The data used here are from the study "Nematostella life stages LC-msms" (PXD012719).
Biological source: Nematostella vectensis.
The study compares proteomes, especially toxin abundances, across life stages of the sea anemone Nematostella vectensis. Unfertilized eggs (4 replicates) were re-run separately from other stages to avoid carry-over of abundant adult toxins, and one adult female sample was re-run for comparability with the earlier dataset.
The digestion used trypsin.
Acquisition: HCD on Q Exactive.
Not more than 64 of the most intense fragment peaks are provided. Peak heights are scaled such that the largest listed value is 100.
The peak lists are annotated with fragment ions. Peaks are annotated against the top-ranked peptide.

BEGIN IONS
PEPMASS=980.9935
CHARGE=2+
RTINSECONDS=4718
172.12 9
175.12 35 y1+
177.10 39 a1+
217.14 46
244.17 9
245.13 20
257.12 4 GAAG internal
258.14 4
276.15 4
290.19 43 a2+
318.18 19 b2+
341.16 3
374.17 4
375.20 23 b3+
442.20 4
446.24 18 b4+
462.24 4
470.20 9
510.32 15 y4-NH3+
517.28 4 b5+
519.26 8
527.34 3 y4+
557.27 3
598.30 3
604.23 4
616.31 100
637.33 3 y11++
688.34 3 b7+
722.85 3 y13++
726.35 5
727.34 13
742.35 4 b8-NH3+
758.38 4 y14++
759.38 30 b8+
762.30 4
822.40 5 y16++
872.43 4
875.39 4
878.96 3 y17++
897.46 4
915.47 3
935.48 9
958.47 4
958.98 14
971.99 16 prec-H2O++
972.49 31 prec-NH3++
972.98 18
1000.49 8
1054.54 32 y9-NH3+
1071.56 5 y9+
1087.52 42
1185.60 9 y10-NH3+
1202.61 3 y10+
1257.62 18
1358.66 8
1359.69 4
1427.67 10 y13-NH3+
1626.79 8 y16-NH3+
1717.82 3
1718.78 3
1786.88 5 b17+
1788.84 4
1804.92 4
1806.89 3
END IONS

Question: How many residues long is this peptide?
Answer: The peptide is 18 residues long.

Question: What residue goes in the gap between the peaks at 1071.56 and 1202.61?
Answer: The residue matching the gap of 131.05 is methionine (M), residue mass 131.04.

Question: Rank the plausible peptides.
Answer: (cam)-FLGAAGNAMPTSC(cam)VPVRR
Est. probability: 85%